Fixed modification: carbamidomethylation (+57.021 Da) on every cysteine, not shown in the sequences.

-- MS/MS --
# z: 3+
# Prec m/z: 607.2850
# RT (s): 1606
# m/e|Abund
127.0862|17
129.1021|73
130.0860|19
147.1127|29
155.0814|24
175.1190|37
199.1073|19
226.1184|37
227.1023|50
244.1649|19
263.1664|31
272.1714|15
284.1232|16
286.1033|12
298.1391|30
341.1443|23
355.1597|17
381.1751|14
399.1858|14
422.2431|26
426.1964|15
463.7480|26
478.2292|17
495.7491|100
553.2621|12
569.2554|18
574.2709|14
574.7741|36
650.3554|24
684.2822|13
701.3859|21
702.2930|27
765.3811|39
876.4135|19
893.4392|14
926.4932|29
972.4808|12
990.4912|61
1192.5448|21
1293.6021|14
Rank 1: AGPEATTSDPQDLDM[+15.9949]KK
Confidence in the match: very high, 99%
Calculated monoisotopic mass: 1818.8306 Da
Mass error: +1.4 ppm
Source protein: Paralemmin-1 (PALM, O75781)
Location: 362-378
Species: Homo sapiens
Neutral mass: 1818.833 Da
Order taken from the database: A1-P3, L13-D14, M15-K16
Peaks accounted for: 127.0862 = int GP-CO; 129.1021 = y1-H2O; 130.0860 = y1-NH3; 147.1127 = y1; 155.0814 = int GP; 199.1073 = int PE-CO; 226.1184 = b3; 227.1023 = int PE; 284.1232 = int GPE; 298.1391 = int PEA; 341.1443 = int DPQ; 355.1597 = b4; 399.1858 = int PEAT; 422.2431 = y3; 426.1964 = b5; 463.7480 = y8-CH4SO²⁺; 495.7491 = y8²⁺; 553.2621 = y9²⁺; 569.2554 = int PQDLD; 650.3554 = y5; 701.3859 = y6-CH4SO; 765.3811 = y6; 876.4135 = y7-NH3; 893.4392 = y7; 926.4932 = y8-CH4SO; 972.4808 = y8-H2O; 990.4912 = y8; 1192.5448 = y10; 1293.6021 = y11

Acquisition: The sample under study is from Homo sapiens. Recorded for this sample: clinical group: histologically normal; time: adult; material: frontal cortex; extract: basic reversed-phase peptide fractionation; method: basic reversed-phase fractionation, LTQ Orbitrap Elite; fraction: 04. Fragmented using HCD.